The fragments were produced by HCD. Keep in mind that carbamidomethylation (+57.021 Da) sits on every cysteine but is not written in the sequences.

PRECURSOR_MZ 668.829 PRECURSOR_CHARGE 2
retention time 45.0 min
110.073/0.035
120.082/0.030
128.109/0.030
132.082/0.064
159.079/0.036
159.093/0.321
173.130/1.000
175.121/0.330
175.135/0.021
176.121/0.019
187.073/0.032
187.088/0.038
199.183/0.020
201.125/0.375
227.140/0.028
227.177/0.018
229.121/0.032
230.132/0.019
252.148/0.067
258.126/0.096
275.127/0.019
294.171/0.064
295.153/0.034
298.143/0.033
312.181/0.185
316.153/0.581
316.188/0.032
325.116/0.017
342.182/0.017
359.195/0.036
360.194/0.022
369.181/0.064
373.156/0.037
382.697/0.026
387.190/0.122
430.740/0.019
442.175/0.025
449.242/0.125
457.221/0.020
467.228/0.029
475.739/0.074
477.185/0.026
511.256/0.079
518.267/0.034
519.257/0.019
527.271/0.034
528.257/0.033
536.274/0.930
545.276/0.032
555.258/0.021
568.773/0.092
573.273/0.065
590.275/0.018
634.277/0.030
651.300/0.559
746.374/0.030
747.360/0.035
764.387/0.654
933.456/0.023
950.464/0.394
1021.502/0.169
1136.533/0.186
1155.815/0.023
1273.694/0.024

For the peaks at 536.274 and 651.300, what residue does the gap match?
The gap amounts to 115.026; the matching residue is aspartate (D) at residue mass 115.027.

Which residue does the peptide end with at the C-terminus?
Arginine, i.e. R.

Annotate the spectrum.
y1 +R at 175.121, y2 +H at 312.181, y3 +H at 449.242, y4 +S at 536.274, y5 +D at 651.300, y6 +L at 764.387, y6(2+) at 382.697, y7 +W at 950.464, y7(2+) at 475.739, y8 +A at 1021.502, y8(2+) at 511.256, y9 +D at 1136.533, y9(2+) at 568.773, b2 +SL at 201.125, b3 +D at 316.153, b4 +A at 387.190, b5 +W at 573.273, y2-H2O at 294.171, y2-NH3 at 295.153, y4-H2O at 518.267, y5-NH3 at 634.277, y6-H2O at 746.374, y6-NH3 at 747.360, y7-NH3(2+) at 467.228, b3-H2O at 298.143, b4-H2O at 369.181, b5-H2O at 555.258, a2 at 173.130, a4 at 359.195, a5 at 545.276, int DA-CO at 159.079, int DA at 187.073, int LD at 229.121, int AW-CO at 230.132, int AW at 258.126, int HH at 275.127, int DAW at 373.156, int DSHH at 477.185, H immonium at 110.073, W immonium at 159.093

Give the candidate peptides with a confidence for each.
{"SLDAWLDSHHR": "secure, 99%"}